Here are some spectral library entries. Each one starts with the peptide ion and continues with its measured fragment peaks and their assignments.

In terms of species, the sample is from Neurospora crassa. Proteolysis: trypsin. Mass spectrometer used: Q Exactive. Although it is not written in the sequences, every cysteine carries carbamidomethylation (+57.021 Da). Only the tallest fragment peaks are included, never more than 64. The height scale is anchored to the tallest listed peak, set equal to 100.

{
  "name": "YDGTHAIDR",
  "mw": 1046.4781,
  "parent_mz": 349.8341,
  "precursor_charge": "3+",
  "MZ": [136.0760,110.0720,175.1190,474.2670,129.1020,376.1940,306.1670,119.0490,157.1330,611.3280,403.2300,147.1130,158.0920,262.1490,209.1030,130.0860,273.1180,272.1720,147.0440,290.1460,489.2760,102.0560,112.0870,233.0920,359.1650,487.2600,181.1080,173.1280,159.0770,407.2020,437.2130,345.6710,116.0710,251.1500,195.0880,387.1630,120.0810,149.0230,115.0870,454.2400,166.0610,131.0820,210.0890,201.1240,113.0710,155.1180,529.3100,576.3090,486.2400,358.1840,156.0760,185.0920,111.0920,132.3310,558.3210,255.5790,158.0560,268.1420,365.1550,226.1190,322.1890,127.0870,404.4590,244.1360],
  "intensity": [100,59,46,36,34,25,17,17,14,12,12,9,8,8,7,7,7,6,6,6,3,3,3,3,3,3,3,3,3,3,3,3,3,3,3,3,3,3,3,2,2,2,2,2,2,2,2,2,2,2,2,2,2,2,2,2,2,2,2,2,2,2,2,2],
  "ion": ["imm. Y","imm. H","y1","y4","","y7-H2O^2","y5^2","","","y5","y3","","y1-NH3","","int HA","","y2-NH3","","","y2","","","imm. R-NH3","","","","int HA-CO","","int GT","","int HAID","","","","","","","","","","","int GT-CO","","","","","","","","","","","","","","","","","","","int HAI","","",""]
}
Certainty: 0.99

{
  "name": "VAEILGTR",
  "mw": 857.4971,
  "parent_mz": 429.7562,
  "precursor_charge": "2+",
  "MZ": [185.1650,199.1800,253.0930,175.1190,129.1020,617.3620,319.1610,213.0870,400.1610,204.1340,143.1180,171.1130,633.2980,110.0710,147.1130,381.2120,131.1180,688.4010,432.2470,446.2710,130.0870,518.2730,366.1770,759.4360,441.2000,559.3580,333.1880,746.3810,213.1600,644.3270,285.1340,322.6650,547.2740,120.0810,215.1390,197.1280,242.1490,185.0920,158.0920,403.2280,326.1710,516.3170,728.3790,203.1020,225.1230,257.1390,227.1750,615.2870,646.3480,290.1450,626.3160,273.1200,225.1000,201.1240,300.1560,414.2340,208.0960,650.3280,201.0870,487.1930,628.4100,382.1510,234.1450,187.1440],
  "intensity": [100,67,61,55,53,51,49,48,44,40,38,34,34,32,31,30,28,28,27,26,25,24,24,24,23,20,18,17,17,16,16,15,15,15,13,13,13,13,13,12,12,12,12,11,11,11,10,10,10,9,9,9,8,7,6,5,5,5,5,5,5,5,5,5],
  "ion": ["","","","y1","","","","","","","a2","b2","","","","","","y6","","y4","","","","y7","","y5","y3","","","","","","","","","","","","y1-NH3","","","","","","","","","","","","","","","","b3","","","","","","","","",""]
}
Certainty: 0.99